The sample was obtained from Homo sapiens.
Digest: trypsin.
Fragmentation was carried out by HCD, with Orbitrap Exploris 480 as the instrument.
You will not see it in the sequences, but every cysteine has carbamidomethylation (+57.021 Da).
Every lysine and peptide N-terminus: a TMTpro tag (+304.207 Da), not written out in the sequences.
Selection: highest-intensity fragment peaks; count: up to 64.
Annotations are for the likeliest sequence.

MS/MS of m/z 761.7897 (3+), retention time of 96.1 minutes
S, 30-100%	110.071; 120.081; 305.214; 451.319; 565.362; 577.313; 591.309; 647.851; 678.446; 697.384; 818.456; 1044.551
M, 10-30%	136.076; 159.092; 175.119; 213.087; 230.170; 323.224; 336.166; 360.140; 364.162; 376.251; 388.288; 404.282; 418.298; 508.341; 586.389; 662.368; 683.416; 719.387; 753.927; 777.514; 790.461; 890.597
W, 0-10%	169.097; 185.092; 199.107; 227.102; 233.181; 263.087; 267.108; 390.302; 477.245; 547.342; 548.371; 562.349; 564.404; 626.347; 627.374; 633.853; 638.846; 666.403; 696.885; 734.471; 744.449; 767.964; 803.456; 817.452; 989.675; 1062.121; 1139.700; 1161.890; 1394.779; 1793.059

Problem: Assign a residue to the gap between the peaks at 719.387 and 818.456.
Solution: Subtraction gives 99.069, which matches the residue mass of valine (V) (99.068).

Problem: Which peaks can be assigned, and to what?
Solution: [(451.319, "y1 +K"), (508.341, "y2 +G"), (565.362, "y3 +G"), (678.446, "y4 +L"), (777.514, "y5 +V"), (890.597, "y6 +L"), (989.675, "y7 +V"), (418.298, "b1 +I"), (547.342, "b2 +E"), (662.368, "b3 +D"), (719.387, "b4 +G"), (818.456, "b5 +V"), (1044.551, "b7 +PQ[+0.9840]"), (591.309, "b8(2+) +H"), (647.851, "b9(2+) +L"), (697.384, "b10(2+) +V"), (753.927, "b11(2+) +L"), (803.456, "b12(2+) +V"), (638.846, "b9-H2O(2+)"), (390.302, "a1"), (790.461, "a5"), (199.107, "int PQ[+0.9840]-CO"), (227.102, "int PQ[+0.9840]"), (267.108, "int Q[+0.9840]H"), (364.162, "int PQ[+0.9840]H"), (477.245, "int PQ[+0.9840]HL"), (110.071, "H immonium"), (305.214, "cleaved tag")]

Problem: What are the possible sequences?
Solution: IEDGVPQ[+0.9840]HLVLVLGGK
Match confidence: 0.95

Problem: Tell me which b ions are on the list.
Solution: b1, b2, b3, b4, b5, b7, b8, b9, b10, b11 and b12.

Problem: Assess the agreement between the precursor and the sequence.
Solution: -1.0 ppm, based on a calculated m/z of 761.7904.

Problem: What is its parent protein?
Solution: Collagen alpha-3(VI) chain (COL6A3, P12111), residues 1536 to 1551.